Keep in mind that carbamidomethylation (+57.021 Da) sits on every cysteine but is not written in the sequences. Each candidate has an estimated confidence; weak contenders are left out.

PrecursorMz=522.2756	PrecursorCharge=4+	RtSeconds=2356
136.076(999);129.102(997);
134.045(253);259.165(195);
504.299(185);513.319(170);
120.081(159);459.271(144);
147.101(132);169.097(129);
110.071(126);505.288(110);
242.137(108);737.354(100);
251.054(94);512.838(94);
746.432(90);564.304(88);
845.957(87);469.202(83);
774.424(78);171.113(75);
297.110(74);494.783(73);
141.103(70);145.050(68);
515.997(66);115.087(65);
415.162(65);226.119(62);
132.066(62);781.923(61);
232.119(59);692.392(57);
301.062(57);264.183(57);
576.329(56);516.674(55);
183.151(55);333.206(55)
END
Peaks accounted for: 134.045 -> y1, 136.076 -> immonium Y, 141.103 -> b3-H2O^2, 297.110 -> y2, 564.304 -> b16^3, 737.354 -> y6, 781.923 -> b15^2, 845.957 -> b16^2
Best candidate: KVASQKGMSVYGLGRQVYD
Estimated confidence: very likely, 90%
Next best: nothing close
Modified residues: none | Monoisotopic mass: 2085.0677 Da | Matched intensity: 31% | Bond coverage: 5 of 18 | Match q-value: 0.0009 | Residues the ladder does not order: K1-L13, G14-R15

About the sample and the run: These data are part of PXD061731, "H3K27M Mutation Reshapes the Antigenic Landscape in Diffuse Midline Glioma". Origin (species): Homo sapiens. The peptides were analyzed without enzymatic digestion. Instrument and fragmentation method: Orbitrap Exploris 480, HCD.